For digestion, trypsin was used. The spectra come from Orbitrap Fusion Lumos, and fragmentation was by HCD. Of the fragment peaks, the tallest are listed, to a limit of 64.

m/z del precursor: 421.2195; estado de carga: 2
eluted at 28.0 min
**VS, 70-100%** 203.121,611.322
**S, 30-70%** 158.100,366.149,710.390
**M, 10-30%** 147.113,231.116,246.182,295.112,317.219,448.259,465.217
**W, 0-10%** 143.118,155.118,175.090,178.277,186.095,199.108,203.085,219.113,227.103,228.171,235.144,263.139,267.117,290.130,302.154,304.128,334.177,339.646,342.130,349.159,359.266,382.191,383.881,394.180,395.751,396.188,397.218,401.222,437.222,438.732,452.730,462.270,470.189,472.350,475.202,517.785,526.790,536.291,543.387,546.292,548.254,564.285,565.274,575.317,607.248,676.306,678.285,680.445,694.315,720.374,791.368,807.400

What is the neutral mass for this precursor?
840.424 Da, from (m/z − 1.00728) × 2.

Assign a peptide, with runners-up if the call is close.
MVYMAVK (secure, 99%)

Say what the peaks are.
147.113 -> y1+; 175.090 -> int(MA-CO); 203.085 -> int(MA); 203.121 -> a2+; 228.171 -> y2-H2O+; 231.116 -> b2+; 235.144 -> int(VY-CO); 246.182 -> y2+; 263.139 -> int(VY); 267.117 -> int(YM-CO); 295.112 -> int(YM); 302.154 -> int(MAV); 317.219 -> y3+; 366.149 -> int(YMA); 394.180 -> b3+; 448.259 -> y4+; 465.217 -> int(VYMA); 611.322 -> y5+; 710.390 -> y6+
Likely co-fragmented peptide: IPEDQHALLVK (3+, m/z 421.57): 359.266 -> y3+; 472.350 -> y4+; 543.387 -> y5+; 680.445 -> y6+; 791.368 -> b7+